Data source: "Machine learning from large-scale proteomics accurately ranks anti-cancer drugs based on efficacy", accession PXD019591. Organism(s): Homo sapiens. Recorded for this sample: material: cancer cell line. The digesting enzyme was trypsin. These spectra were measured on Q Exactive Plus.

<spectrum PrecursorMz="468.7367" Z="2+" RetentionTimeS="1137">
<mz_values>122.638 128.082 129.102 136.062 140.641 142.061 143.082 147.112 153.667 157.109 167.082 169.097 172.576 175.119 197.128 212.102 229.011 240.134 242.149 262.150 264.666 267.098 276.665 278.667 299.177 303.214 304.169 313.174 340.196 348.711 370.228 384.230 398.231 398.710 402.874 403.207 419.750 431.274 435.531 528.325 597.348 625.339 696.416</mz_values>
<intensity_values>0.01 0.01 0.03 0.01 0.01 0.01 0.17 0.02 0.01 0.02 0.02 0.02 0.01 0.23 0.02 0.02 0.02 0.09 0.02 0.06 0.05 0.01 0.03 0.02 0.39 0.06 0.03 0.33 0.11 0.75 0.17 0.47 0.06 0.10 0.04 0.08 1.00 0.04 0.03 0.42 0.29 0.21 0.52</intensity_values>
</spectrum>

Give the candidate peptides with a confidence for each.
AAVS[Phospho]PQKR, 0.99

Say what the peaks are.
419.750 [prec-H3PO4^2+] | 348.711 [y6-H3PO4^2+] | 696.416 [y6-H3PO4] | 384.230 [y7-H3PO4^2+] | 528.325 [y4] | 299.177 [y5-H3PO4^2+] | 597.348 [y5-H3PO4] | 175.119 [y1] | 143.082 [b2] | 303.214 [y2] | 264.666 [y4^2+] | 431.274 [y3] | 157.109 [y1-H2O] | 242.149 [b3]

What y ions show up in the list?
y1, y2, y3 and y4.

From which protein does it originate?
Breast cancer metastasis-suppressor 1 (BRMS1, Q9HCU9), residues 234 to 241.

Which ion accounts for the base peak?
The ion at m/z 419.750 is prec-H3PO4^2+, corresponding to the whole peptide after loss of phosphoric acid.